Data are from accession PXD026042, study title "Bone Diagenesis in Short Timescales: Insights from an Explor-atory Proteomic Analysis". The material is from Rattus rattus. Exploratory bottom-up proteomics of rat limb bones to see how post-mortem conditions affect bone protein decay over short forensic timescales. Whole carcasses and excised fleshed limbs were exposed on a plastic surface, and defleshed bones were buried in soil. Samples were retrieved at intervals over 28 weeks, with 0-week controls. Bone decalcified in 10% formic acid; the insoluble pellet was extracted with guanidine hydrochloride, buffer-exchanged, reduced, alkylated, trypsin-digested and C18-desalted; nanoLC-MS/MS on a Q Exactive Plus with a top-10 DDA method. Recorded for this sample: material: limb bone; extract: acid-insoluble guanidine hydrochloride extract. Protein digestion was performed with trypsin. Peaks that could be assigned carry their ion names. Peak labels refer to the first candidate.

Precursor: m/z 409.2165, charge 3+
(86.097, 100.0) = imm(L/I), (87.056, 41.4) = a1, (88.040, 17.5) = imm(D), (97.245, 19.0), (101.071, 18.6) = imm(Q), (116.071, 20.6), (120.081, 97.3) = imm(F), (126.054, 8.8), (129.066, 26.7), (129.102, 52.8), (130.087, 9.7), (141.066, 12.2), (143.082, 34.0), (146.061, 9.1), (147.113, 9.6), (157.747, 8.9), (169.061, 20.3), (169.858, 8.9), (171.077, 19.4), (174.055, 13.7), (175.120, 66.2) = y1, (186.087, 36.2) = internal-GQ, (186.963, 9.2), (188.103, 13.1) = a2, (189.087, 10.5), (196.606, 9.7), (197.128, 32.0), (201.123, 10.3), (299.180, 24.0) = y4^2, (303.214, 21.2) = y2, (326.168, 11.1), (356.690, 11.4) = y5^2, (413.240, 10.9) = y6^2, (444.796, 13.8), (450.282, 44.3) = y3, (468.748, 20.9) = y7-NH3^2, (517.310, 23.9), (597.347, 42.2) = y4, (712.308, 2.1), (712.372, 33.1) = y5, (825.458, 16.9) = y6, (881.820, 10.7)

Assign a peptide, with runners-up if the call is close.
NTGQLDFFKR (99%)

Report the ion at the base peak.
At m/z 86.097: imm(L/I), corresponding to the immonium ion of leucine or isoleucine.

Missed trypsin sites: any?
Yes, 1: after K9.

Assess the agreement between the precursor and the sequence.
The deviation from the calculated m/z of 409.2157 is +2.1 ppm.

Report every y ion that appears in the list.
y1, y2, y3, y4, y5 and y6.